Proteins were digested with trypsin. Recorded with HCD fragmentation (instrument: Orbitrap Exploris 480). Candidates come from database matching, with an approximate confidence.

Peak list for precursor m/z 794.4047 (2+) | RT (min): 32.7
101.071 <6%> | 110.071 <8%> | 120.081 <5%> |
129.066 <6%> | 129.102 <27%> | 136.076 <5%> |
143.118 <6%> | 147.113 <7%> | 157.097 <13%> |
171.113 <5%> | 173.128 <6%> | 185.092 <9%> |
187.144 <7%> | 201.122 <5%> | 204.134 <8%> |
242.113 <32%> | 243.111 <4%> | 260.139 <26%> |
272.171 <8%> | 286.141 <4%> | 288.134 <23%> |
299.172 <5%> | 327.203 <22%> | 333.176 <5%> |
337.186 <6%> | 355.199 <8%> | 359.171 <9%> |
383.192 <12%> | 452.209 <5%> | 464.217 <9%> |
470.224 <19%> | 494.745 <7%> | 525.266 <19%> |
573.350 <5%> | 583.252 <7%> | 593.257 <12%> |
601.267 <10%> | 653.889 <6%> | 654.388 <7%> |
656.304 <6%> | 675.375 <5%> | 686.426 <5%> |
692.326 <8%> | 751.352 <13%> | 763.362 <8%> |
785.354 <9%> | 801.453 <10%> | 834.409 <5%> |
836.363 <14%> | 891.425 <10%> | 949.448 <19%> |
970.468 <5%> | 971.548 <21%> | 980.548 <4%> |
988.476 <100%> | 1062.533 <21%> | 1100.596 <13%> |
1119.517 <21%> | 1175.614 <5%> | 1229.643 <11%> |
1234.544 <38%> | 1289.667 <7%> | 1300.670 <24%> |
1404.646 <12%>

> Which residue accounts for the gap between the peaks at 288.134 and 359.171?
It works out to 71.037, which fits alanine (A) (residue mass 71.037).

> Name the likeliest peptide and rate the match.
TWAEEGLDLNAIQK (0.99)

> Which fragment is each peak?
ion	m/z
immonium Q	101.071
y1-H2O	129.102
y1	147.113
a2	260.139
b2	288.134
b3	359.171
y6	686.426
y7	801.453
y9	971.548
y10	1100.596
y11	1229.643
y12	1300.670

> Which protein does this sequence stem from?
Uncharacterized protein (Amuc_1127, B2UR68), residues 17 to 30.

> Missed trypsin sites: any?
No, none.